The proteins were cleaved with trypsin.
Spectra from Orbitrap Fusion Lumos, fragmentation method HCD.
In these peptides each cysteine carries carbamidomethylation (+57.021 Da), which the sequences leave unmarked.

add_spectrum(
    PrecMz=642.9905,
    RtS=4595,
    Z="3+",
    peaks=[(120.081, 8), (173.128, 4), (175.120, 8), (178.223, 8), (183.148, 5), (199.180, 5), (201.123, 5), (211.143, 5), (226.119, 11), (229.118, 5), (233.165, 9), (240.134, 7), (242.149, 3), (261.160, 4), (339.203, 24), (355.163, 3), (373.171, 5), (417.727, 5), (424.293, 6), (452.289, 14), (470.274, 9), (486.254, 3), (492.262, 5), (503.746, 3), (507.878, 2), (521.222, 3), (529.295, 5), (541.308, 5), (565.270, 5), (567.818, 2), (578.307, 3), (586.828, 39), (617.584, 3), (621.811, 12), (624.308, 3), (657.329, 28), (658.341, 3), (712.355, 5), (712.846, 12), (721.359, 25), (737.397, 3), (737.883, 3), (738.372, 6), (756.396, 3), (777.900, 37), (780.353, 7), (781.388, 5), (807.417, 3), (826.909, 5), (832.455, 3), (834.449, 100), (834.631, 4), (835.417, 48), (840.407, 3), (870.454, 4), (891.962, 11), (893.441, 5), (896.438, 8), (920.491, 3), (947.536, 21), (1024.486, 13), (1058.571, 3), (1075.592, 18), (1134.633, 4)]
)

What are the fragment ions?
* 175.120 = y1+
* 240.134 = b3-H2O+
* 355.163 = b4-H2O+
* 373.171 = b4+
* 486.254 = b5+
* 521.222 = internal YLDE
* 565.270 = y8++
* 621.811 = y9++
* 657.329 = y10++
* 712.355 = y11-H2O++
* 712.846 = y11-NH3++
* 721.359 = y11++
* 777.900 = y12++
* 826.909 = y13-NH3++
* 835.417 = y13++
* 891.962 = y14++

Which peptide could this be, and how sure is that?
GSLDLQALYLDEYRDR
ID confidence: almost certain
Probable second peptide in the scan: LPQLPITNFSR (2+), giving b2+ 211.143, b3+ 339.203, b4+ 452.289, y5+ 624.308, y6+ 737.397, y7+ 834.449, y8+ 947.536, y9+ 1075.592